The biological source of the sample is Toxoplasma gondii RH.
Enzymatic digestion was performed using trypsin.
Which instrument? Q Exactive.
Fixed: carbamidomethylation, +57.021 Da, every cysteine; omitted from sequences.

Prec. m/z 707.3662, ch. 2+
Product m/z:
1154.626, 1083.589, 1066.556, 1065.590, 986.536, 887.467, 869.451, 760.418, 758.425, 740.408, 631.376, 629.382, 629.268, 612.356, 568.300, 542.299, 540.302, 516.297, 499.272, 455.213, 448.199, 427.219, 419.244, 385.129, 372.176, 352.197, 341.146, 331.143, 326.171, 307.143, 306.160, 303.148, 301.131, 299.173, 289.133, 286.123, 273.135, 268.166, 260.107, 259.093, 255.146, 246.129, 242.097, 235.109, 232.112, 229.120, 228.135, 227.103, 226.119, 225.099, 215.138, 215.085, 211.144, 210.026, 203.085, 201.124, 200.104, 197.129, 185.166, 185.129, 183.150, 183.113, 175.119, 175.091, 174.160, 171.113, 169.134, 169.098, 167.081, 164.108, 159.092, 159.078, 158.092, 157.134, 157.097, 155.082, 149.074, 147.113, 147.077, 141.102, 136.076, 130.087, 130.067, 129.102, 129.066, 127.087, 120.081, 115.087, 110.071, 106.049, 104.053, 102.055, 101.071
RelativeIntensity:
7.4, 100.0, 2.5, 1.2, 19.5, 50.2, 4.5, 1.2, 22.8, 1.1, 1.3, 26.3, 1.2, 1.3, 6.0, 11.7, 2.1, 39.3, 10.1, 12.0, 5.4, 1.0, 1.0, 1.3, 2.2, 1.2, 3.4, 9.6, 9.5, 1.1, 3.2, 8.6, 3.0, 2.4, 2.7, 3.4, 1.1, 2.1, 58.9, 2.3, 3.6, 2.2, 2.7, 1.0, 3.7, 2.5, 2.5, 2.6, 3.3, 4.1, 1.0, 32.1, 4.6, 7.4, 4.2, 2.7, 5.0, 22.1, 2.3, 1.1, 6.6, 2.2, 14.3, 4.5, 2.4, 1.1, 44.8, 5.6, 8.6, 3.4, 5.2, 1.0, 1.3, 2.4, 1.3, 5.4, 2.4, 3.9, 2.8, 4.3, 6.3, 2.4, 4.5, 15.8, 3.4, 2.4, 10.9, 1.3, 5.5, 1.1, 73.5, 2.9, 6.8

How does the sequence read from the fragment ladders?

Neutral mass 1412.718 Da (precursor m/z 707.3662, 2+).

Reading from the C-terminal end, the y series starts at water plus a proton (19.018):
y1 175.119: +156.101 = R
y2 306.160: +131.041 = M
y3 419.244: +113.084 = L/I
y4 516.297: +97.053 = P
y5 629.382: +113.085 = L/I
y6 758.425: +129.043 = E
y7 887.467: +129.042 = E
y8 986.536: +99.069 = V
y9 1083.589: +97.053 = P
y10 1154.626: +71.037 = A
From the end of the y ladder to the whole peptide (MH+): 259.10 = perhaps C(+57.02) + V, or M + Q (order unknown)

b-ion ladder, read starting at the N-terminus, from a single proton (1.007):
b ion 129.066: +128.059 = perhaps Q, or A + G (order unknown)
b ion 260.107: +131.041 = M
b ion 331.143: +71.036 = A

Partial sequence: {128.059}MAPVEELPLMR. L = Leu or Ile.

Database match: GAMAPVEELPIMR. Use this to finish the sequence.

128.059 Da is GA, whose residues add up to 128.059.
Calculated mass 1412.716 Da; observed 1412.718 Da.

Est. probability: 0.99
Marked peaks: 1083.59: y9, 104.05: imm M, 260.11: b3, 887.47: y7, 169.13: int(PV-CO), 516.30: y4, 629.38: y5, 758.43: y6, 197.13: int(PV), 986.54: y8, 175.12: y1, 455.21: int(PVEE), 542.30: y9^2+, 499.27: y4-NH3, 331.14: b4, 326.17: int(PVE), 303.15: a4, 1154.63: y10, 101.07: a2, 183.15: int(LP-CO), 568.30: int(PVEEL), 169.10: int(AP), 211.14: int(LP), 175.09: int(AM-CO), 869.45: y7-H2O, 141.10: int(AP-CO), 203.09: int(AM), 232.11: a3, 129.07: b2, 306.16: y2, 102.06: imm E, 242.10: b3-H2O, 201.12: int(VE-CO), 289.13: y2-NH3, 1066.56: y9-NH3, 229.12: int(VE), 259.09: int(EE), 372.18: int(EEL), 268.17: int(APV), 158.09: y1-NH3, 612.36: y5-NH3, 740.41: y6-H2O, 419.24: y3